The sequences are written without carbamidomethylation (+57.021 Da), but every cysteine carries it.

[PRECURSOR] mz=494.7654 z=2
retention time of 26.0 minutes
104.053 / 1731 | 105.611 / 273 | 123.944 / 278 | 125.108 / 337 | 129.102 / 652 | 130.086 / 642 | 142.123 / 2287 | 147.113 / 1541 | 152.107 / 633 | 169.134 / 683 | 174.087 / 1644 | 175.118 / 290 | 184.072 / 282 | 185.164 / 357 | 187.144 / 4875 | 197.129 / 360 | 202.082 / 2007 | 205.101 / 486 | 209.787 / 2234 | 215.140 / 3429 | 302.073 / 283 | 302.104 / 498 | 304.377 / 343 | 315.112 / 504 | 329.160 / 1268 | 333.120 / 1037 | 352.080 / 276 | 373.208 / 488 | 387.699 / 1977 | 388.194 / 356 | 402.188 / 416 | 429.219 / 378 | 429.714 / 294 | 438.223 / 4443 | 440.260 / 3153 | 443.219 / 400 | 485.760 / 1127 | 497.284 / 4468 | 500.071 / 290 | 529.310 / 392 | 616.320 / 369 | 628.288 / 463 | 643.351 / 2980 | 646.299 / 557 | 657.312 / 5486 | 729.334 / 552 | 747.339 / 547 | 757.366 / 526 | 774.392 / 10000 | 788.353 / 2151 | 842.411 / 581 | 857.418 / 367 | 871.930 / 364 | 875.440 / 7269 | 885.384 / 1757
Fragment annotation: 147.11 y1; 373.21 y3; 529.31 y4; 643.35 y5; 774.39 y6; 387.70 y6^2; 875.44 y7; 438.22 y7^2; 215.14 b2; 616.32 b5; 842.41 b7; 129.10 y1-H2O; 130.09 y1-NH3; 757.37 y6-NH3; 429.22 y7-H2O^2; 429.71 y7-NH3^2; 197.13 b2-H2O; 187.14 a2; 485.76 p-H2O^2; 402.19 internal-MNR; 104.05 imm M
Best match: LTMNRPEK [very high, 99%]
Chemical formula: C41H73N13O13S | Calculated monoisotopic mass: 987.5172 Da | Error: -0.9 ppm | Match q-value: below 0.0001 | Species: Liquorilactobacillus hordei | Order taken from the database: P6-E7

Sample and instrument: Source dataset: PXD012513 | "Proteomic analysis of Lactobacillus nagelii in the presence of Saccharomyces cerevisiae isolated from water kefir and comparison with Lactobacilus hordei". Sample details: organism: Liquorilactobacillus hordei; strain: TMW 1.1822; material: whole culture cells; treatment: none (single culture); time: 10 hour; medium: water kefir medium. The peptides come from proteins digested with trypsin. Instrument used: Q Exactive HF. Fragmentation used: HCD.